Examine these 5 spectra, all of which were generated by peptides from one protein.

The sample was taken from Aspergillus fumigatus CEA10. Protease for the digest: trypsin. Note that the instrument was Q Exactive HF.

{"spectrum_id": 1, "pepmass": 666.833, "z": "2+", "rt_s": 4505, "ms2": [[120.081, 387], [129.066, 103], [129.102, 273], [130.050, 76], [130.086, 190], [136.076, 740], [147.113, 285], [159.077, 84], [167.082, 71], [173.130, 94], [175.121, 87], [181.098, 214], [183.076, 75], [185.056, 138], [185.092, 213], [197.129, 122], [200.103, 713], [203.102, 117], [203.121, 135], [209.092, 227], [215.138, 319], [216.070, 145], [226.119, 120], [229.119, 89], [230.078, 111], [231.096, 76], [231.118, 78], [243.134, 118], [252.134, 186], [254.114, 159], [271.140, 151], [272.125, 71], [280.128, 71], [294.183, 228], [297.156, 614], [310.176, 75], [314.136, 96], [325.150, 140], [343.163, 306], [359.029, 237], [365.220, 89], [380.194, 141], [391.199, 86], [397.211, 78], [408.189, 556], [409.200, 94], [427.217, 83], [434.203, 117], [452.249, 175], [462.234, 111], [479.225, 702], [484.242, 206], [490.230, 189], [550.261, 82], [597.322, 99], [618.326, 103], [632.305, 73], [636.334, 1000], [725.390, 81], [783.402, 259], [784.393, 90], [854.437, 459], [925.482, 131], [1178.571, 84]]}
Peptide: [Gln->pyro-Glu]-QPAQAAFPSSAFK, probability 99%
Annotated peaks: imm. F (120.081); y1-H2O (129.102); y1-NH3 (130.086); y1 (147.113); SA internal (159.077); PS-H2O internal (167.082); a2 (181.098); PS internal (185.092); AQ internal (200.103); b2 (209.092); a3 (252.134); PSS-H2O internal (254.114); AQA internal (271.140); PSS internal (272.125); b3 (280.128); y2 (294.183); PAQ internal (297.156); PSSA internal (343.163); y3 (365.220); a4 (380.194); b4 (408.189); y4 (452.249); b5 (479.225); PSSAF internal (490.230); b6 (550.261); y6-H2O (618.326); y6 (636.334); y7 (783.402); y8 (854.437); y9 (925.482)

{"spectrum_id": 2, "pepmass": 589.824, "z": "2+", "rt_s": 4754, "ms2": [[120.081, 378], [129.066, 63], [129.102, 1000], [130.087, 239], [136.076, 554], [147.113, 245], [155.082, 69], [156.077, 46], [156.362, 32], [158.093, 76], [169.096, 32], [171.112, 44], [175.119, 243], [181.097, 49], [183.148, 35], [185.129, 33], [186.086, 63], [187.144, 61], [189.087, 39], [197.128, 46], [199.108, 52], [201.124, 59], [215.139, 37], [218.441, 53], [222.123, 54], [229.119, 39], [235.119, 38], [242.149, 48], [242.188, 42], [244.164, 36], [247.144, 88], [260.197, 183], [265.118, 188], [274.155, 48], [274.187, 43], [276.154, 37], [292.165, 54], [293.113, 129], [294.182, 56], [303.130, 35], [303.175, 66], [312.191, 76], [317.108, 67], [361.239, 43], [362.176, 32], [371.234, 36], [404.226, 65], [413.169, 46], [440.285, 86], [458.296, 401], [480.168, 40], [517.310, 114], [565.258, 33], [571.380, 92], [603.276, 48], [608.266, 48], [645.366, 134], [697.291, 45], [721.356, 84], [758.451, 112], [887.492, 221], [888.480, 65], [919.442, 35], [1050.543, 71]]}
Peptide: KYSNDLPTLK, probability 99%
Annotated peaks: y1-H2O (129.102); y1-NH3 (130.087); imm. Y (136.076); y1 (147.113); y2-H2O (242.188); y2 (260.197); b2-H2O (274.155); b2 (292.165); LPT-H2O internal (294.182); LPT internal (312.191); SND internal (317.108); y4-H2O (440.285); y4 (458.296); YSND internal (480.168); y5 (571.380); b5 (608.266); b6 (721.356); b8 (919.442); y9 (1050.543)

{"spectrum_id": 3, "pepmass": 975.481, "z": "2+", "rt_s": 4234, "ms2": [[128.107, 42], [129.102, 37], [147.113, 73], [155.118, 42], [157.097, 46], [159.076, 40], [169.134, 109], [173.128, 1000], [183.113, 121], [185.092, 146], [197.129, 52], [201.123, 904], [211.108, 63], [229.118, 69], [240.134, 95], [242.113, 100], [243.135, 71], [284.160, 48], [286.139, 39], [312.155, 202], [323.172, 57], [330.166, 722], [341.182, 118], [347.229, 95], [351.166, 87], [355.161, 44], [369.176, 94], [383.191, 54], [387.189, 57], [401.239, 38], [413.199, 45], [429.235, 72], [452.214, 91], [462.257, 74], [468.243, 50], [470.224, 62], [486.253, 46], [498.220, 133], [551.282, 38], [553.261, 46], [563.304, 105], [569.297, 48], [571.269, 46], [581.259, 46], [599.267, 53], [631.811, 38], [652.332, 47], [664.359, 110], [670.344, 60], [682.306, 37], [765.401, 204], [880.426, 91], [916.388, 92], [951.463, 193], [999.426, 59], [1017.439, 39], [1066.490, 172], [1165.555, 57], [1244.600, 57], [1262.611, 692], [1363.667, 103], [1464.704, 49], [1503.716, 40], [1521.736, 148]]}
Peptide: SIEVGTTPVDADTTTDTVK, probability 99%
Annotated peaks: y1-H2O (129.102); y1 (147.113); VG internal (157.097); GT internal (159.076); PV-CO internal (169.134); a2 (173.128); b2-H2O (183.113); PV internal (197.129); b2 (201.123); EV-H2O internal (211.108); EV internal (229.118); IE internal (243.135); EVG internal (286.139); b3-H2O (312.155); b3 (330.166); y3 (347.229); PVDA internal (383.191); EVGT internal (387.189); a4 (401.239); b4 (429.235); y4 (462.257); b5-H2O (468.243); b5 (486.253); PVDAD internal (498.220); y5 (563.304); b6-H2O (569.297); PVDADT internal (599.267); y12^2 (631.811); y6 (664.359); b7-H2O (670.344); y7 (765.401); y8 (880.426); y9 (951.463); y10 (1066.490); y11 (1165.555); y12-H2O (1244.600); y12 (1262.611); y13 (1363.667); y14 (1464.704); y15-H2O (1503.716); y15 (1521.736)

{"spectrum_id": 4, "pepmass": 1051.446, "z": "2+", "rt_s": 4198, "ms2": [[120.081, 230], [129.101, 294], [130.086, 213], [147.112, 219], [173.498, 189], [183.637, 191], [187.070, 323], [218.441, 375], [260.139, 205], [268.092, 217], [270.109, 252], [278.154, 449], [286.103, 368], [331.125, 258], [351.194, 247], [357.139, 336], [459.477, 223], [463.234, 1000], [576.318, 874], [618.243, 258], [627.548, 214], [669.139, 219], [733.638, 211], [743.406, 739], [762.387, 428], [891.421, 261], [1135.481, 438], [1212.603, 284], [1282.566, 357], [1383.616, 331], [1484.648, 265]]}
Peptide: ADTSDQTTFEDEGEIGQMK, probability 99%
Annotated peaks: imm. F (120.081); y1-H2O (129.101); y1-NH3 (130.086); y1 (147.112); b2 (187.070); b3-H2O (270.109); y2 (278.154); SDQ internal (331.125); b4-H2O (357.139); y4 (463.234); y5 (576.318); b6 (618.243); y7 (762.387); y8 (891.421); y10 (1135.481); y11 (1282.566); y12 (1383.616); y13 (1484.648)

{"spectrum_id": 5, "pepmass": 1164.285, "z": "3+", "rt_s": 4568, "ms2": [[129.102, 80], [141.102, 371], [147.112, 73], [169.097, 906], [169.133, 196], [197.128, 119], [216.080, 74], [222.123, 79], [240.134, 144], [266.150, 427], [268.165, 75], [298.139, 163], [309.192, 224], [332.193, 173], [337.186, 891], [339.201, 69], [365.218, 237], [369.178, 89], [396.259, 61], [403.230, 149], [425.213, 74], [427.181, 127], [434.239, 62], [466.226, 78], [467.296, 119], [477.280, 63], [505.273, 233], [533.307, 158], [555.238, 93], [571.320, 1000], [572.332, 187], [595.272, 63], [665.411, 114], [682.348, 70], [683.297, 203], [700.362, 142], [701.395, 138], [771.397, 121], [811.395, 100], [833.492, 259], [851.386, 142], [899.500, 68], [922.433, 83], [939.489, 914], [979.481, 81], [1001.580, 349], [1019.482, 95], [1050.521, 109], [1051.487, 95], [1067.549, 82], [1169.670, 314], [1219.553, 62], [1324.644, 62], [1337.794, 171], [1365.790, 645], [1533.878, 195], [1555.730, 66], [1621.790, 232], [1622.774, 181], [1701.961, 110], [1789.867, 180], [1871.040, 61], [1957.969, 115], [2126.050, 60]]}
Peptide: KPAVAPTPAPAPAPVPAPAPAPAEEQQPAAEPAAGQK, probability 99%
Annotated peaks: y1-H2O (129.102); PA-CO internal (141.102); y1 (147.112); PA internal (169.097); PV-CO internal (169.133); PV internal (197.128); APA internal (240.134); PAP internal (266.150); PAV internal (268.165); PAE internal (298.139); y3 (332.193); PAPA internal (337.186); PAVA internal (339.201); PAPV internal (365.218); APAE internal (369.178); b4 (396.259); y4 (403.230); QQPA internal (425.213); PAEE internal (427.181); PAPAP internal (434.239); PAPAE internal (466.226); b5 (467.296); PAPAPA internal (505.273); PAPAPV internal (533.307); PAEEQ internal (555.238); y6 (571.320); PAPAEE internal (595.272); y7-H2O (682.348); PAEEQQ internal (683.297); y7 (700.362); y8 (771.397); y16^2 (811.395); b9 (833.492); y19-NH3^2 (922.433); y10 (939.489); y20^2 (979.481); b11 (1001.580); y11-NH3 (1050.521); y11 (1067.549); b13 (1169.670); y13 (1324.644); a15 (1337.794); b15 (1365.790); b17 (1533.878); y16 (1621.790); b19 (1701.961); y18 (1789.867); y20 (1957.969); y22 (2126.050)

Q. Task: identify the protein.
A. RNA polymerase II degradation factor 1 (KXV57_007049, A0A8H4HSN5).

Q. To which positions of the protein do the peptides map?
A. ADTSDQTTFEDEGEIGQMK (38-56), KYSNDLPTLK (58-67), SIEVGTTPVDADTTTDTVK (193-211), KPAVAPTPAPAPAPVPAPAPAPAEEQQPAAEPAAGQK (241-277), QPAQAAFPSSAFK (387-399).

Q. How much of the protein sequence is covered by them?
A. Of the 905 residues in the protein, the peptides cover 98, or 11%.